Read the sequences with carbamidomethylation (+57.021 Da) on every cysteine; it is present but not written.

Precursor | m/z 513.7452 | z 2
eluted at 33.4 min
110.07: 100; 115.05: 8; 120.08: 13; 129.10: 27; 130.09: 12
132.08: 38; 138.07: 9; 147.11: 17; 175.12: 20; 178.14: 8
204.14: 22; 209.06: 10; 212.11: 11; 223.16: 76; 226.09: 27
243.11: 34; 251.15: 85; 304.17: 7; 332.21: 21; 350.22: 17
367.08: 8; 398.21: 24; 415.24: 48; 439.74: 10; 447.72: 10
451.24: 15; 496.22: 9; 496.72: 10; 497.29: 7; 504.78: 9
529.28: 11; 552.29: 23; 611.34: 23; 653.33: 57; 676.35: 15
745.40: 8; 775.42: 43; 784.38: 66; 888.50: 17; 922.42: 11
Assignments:
mz,ion
784.38,y6
653.33,y5
243.11,b2
226.09,b2-NH3
552.29,y4
175.12,y1
451.24,y3
120.08,immonium F
447.72,y7-H2O^2
304.17,y2
Possible peptides:
1) NQMTTFER: 99%
Formula: C42H67N13O15S; Calculated monoisotopic mass: 1025.4600 Da; Error: +15.4 ppm; Bond coverage: 6 of 7; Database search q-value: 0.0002; From protein: Fructose-1,6-bisphosphatase class 3 (fbp, A0AAW9K4C8); Protein positions: 485-492; Observed mass: 1025.476 Da
Probably mixed in: HLVFNPNGK (2+, m/z 513.29): y1 147.11, y2 204.14, b2 251.15, b3 350.22, y4 415.24, b4 497.29, y5 529.28, b5 611.34, y6 676.35, y7 775.42, y8 888.50

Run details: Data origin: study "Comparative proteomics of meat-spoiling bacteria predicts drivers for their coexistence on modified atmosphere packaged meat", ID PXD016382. Sample conditions: material: bacterial cells; medium: meat simulation medium; time: exponential growth phase. The peptides come from proteins digested with trypsin. Acquisition details: instrument Q Exactive HF-X, fragmentation HCD.